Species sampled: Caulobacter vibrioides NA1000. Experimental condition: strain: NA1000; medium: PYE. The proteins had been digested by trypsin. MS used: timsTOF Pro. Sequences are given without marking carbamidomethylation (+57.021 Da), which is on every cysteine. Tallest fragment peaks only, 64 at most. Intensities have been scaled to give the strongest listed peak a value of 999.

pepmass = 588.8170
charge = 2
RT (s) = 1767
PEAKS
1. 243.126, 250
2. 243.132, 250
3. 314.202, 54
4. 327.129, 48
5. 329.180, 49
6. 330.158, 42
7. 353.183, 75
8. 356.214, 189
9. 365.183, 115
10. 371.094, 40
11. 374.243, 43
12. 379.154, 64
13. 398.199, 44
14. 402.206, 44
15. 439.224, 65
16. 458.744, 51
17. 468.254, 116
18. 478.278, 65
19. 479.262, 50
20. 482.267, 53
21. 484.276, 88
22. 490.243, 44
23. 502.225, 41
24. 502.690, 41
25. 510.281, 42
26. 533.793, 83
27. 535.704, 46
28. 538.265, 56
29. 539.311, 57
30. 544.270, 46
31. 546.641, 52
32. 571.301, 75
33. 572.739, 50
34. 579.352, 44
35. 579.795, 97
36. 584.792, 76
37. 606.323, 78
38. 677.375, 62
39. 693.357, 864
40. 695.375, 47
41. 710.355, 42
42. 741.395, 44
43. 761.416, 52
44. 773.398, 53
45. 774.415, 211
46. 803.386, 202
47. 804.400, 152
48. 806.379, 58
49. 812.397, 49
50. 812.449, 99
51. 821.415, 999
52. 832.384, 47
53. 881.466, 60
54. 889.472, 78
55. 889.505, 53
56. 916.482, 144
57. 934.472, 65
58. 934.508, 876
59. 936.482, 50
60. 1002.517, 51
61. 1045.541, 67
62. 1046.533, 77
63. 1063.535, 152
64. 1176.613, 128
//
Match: IELQSQLSMK (0.99)
Bonds covered: 7 of 9
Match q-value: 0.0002
Observed mass: 1175.619 Da
Peptide ends: one end was not made by the enzyme
What each peak is: y7 (821.415), y8 (934.508), y6 (693.357), b2 (243.132), b3 (356.214), y7-NH3 (804.400), y9 (1063.535), y8-H2O (916.482), y3 (365.183), b7 (812.449), b4 (484.276), y5 (606.323), y9-NH3 (1046.533), b5 (571.301), y9-H2O (1045.541), y4 (478.278), b8-H2O (881.466), y8-H2O²⁺ (458.744), int LQS (329.180), y7-H2O²⁺ (402.206)